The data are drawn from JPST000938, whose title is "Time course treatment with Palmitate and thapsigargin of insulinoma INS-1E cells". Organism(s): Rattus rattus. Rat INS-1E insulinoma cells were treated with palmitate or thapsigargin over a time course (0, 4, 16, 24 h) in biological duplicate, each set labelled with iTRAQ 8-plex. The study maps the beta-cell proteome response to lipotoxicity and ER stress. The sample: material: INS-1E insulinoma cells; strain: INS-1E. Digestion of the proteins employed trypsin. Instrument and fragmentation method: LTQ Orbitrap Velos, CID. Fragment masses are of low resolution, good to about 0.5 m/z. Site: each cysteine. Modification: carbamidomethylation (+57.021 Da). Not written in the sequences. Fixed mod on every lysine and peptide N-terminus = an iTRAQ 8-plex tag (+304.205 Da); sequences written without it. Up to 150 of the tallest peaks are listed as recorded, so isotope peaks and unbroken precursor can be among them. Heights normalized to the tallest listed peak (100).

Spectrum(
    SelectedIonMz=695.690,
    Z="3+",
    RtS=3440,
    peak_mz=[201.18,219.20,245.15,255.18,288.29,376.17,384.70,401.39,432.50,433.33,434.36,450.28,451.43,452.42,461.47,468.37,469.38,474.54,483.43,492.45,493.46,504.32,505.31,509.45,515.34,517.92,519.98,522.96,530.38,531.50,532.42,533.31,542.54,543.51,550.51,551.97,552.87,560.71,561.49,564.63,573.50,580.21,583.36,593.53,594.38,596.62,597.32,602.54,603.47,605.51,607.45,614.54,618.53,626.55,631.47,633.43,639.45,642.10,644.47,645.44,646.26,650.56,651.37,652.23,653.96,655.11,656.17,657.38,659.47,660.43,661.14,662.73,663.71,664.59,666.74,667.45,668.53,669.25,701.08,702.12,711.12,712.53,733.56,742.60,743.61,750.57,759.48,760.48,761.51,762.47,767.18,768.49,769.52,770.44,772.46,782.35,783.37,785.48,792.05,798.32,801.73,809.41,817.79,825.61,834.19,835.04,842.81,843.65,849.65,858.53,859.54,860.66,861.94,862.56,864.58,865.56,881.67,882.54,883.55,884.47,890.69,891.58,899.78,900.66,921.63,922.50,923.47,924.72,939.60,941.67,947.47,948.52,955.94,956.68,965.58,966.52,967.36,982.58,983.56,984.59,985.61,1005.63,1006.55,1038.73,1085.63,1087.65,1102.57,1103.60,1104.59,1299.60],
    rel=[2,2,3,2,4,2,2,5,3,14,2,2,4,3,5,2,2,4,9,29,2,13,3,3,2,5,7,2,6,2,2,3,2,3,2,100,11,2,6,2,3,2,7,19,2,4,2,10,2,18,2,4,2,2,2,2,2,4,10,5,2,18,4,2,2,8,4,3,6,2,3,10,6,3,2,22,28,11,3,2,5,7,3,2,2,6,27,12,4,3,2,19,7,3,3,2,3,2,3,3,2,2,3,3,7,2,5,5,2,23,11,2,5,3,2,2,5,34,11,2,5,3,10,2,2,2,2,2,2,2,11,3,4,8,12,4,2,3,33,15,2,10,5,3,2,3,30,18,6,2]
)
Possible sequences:
* QAYTNTPM(ox)VDNELLR - 0.99
PTMs: oxidation on M8 | Formula: C82[13C]7H145N24[15N]O30S | Intensity explained: 57% | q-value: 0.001
Ions assigned: 551.97 [y(9)++] | 882.54 [b(5)] | 983.56 [b(6)] | 1102.57 [y(9)] | 492.45 [b(6)++] | 759.48 [y(6)] | 858.53 [y(7)] | 667.45 [b(3)] | 593.53 [y(10)-H2O++] | 768.49 [b(4)] | 605.51 [b(8)-H2O++] | 650.56 [y(11)-H2O++] | 1103.60 [y(9) 13C] | 984.59 [b(6) 13C] | 433.33 [b(1)] | 504.32 [b(2)] | 760.48 [y(6) 13C] | 965.58 [b(6)-H2O] | 883.55 [b(5) 13C] | 859.54 [y(7) 13C] | 644.47 [y(5)] | 899.78 [b(13)++] | 602.54 [y(10)++] | 1005.63 [y(8)] | 655.11 [b(9)-H2O++] | 530.38 [y(4)] | 401.39 [y(3)] | 645.44 [y(5) 13C] | 1006.55 [y(8) 13C] | 288.29 [y(2)] | 505.31 [b(2) 13C] | 434.36 [b(1) 13C] | 639.45 [a(3)] | 531.50 [y(4) 13C]